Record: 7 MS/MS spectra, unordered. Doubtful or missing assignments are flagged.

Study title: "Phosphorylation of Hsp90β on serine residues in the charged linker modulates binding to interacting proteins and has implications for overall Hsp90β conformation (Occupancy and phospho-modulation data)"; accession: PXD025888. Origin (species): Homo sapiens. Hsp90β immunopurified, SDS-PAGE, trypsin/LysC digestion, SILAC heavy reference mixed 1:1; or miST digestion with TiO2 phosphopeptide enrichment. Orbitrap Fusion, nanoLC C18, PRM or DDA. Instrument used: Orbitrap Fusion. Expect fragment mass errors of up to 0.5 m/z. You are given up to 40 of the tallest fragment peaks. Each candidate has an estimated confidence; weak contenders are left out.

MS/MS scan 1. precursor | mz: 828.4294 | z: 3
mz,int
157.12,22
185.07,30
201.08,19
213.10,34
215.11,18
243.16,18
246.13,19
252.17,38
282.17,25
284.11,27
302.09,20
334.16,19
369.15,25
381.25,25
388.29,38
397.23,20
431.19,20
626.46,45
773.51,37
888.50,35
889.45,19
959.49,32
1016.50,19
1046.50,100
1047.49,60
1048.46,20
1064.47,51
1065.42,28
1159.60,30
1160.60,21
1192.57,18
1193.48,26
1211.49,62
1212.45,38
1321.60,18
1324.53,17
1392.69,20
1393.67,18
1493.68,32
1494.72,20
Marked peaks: none
Top candidate: no peptide assigned
Precursor neutral mass: 2482.266 Da

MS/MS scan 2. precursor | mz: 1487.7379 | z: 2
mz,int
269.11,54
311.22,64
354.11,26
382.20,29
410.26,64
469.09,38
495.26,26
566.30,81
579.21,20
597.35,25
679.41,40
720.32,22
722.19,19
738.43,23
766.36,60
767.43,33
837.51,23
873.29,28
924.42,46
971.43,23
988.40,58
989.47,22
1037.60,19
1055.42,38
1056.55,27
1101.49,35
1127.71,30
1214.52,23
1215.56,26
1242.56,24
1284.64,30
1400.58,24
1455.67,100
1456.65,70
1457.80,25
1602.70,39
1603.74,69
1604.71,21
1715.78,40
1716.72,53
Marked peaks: none
Top candidate: no peptide assigned
Precursor neutral mass: 2973.461 Da

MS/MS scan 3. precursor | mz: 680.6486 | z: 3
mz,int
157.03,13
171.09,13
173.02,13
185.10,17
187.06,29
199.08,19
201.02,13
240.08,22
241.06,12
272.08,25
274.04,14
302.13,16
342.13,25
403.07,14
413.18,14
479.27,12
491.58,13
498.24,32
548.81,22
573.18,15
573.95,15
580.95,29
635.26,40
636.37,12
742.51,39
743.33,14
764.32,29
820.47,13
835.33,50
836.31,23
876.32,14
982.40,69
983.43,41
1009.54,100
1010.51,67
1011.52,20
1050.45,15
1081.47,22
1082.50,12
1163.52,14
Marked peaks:
y1 185.10
y5 498.24
y6 635.26
y7 764.32
y8 835.33
y9 982.40
y10 1081.47
y14(2+) 742.51
y16(2+) 820.47
b2 157.03
b3 272.08
b4(2+) 201.02
y17-17(2+) or y17-18(2+) 876.32
y6 M+1 636.37
y8 M+1 836.31
y9 M+1 983.43
y10 M+1 1082.50
Top candidate: VGDEGVSGEEVFAEHGGQAR(+10) (99%)
Intensity explained: 47% | Bonds covered: 11 of 19 | Precursor neutral mass: 2038.924 Da

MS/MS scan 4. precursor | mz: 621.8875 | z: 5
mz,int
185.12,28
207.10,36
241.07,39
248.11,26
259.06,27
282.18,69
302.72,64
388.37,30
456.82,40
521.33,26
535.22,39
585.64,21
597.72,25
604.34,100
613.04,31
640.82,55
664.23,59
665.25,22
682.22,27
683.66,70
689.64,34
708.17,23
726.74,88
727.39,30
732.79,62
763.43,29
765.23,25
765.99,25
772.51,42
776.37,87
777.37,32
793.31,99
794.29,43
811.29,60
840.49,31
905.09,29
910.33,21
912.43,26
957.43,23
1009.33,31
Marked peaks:
y1 185.12
y2 282.18
y4 604.34
y4(2+) 302.72
y6 776.37
y7 912.43
y7(2+) 456.82
y8(2+) 521.33
y9(2+) 585.64
y11(2+) 708.17
y12(2+) 772.51
y13(2+) 840.49
y14(2+) 905.09
y17(3+) 732.79
y18(3+) 765.99
b5 682.22
b6 811.29
b7 910.33
y12-18(2+) 763.43
b4-18 535.22
b5-18 664.23
b6-18 793.31
y6 M+1 777.37
b6-18 M+1 794.29
Top candidate: EQR(+10)EEEVEEEEK(+8)EEDEEK(+8)GDWK(+8)PR(+10) (99%)
Intensity explained: 65% | Bonds covered: 14 of 23 | Precursor neutral mass: 3104.401 Da

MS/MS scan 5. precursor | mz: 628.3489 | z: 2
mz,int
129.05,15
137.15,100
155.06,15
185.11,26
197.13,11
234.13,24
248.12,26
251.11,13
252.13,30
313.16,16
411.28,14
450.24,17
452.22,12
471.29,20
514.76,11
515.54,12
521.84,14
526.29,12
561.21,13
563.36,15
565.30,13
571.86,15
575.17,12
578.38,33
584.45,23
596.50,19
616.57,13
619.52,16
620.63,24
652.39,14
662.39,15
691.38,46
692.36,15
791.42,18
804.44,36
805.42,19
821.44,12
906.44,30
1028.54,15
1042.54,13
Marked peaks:
y1 185.11
y2 313.16
y3 450.24
y4 578.38
y5 691.38
y6 804.44
y7(2+) 471.29
y8 1028.54
y8(2+) 514.76
y9(2+) 571.86
b4 452.22
b5 565.30
y4-17 561.21
precursor-18(2+) 619.52
y5 M+1 692.36
y6 M+1 805.42
Top candidate: LNSHLIQHQR(+10) (99%)
Intensity explained: 40% | Bonds covered: 9 of 9 | Precursor neutral mass: 1254.683 Da

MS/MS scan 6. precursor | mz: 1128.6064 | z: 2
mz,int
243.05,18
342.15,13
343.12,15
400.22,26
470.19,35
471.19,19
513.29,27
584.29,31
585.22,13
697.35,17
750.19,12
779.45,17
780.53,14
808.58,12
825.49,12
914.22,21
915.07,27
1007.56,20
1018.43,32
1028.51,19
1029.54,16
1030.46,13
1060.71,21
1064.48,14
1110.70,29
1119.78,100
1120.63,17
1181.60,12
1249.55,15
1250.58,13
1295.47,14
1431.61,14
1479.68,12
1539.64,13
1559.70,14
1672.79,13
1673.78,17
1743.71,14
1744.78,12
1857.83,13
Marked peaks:
y3 343.12
y4 400.22
y5 513.29
y6 584.29
y7 697.35
y8 825.49
y18(2+) 1007.56
b2 243.05
b3 342.15
b4 470.19
b10 1181.60
b11 1295.47
b12 1431.61
b13 1559.70
b14 1672.79
b15 1743.71
precursor-18(2+) 1119.78
y6 M+1 585.22
b14 M+1 1673.78
b15 M+1 1744.78
Top candidate: LEVQATDR(+10)EENK(+8)QIALGTSK(+8) (99%)
Intensity explained: 56% | Bonds covered: 11 of 19 | Precursor neutral mass: 2255.198 Da

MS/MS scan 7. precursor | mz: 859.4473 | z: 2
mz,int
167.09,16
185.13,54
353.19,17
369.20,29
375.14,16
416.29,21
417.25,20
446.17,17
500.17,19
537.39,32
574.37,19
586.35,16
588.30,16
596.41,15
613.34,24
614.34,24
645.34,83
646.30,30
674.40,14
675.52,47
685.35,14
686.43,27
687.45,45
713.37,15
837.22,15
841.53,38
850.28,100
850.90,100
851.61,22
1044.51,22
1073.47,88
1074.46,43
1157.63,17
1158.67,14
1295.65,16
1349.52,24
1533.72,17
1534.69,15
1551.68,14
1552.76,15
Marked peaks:
y1 185.13
y3 369.20
y5 645.34
y9 1044.51
y10 1157.63
y14 1551.68
b3 353.19
b6 674.40
b10 1073.47
b10(2+) 537.39
b12 1349.52
b12(2+) 675.52
b14 1533.72
y1-18 167.09
precursor-18(2+) 850.90
y5 M+1 646.30
b10 M+1 1074.46
y10 M+1 1158.67
y14 M+1 1552.76
Top candidate: R(+10)GEAHLAVNDFELAR(+10) (99%)
Intensity explained: 57% | Bonds covered: 7 of 14 | Precursor neutral mass: 1716.880 Da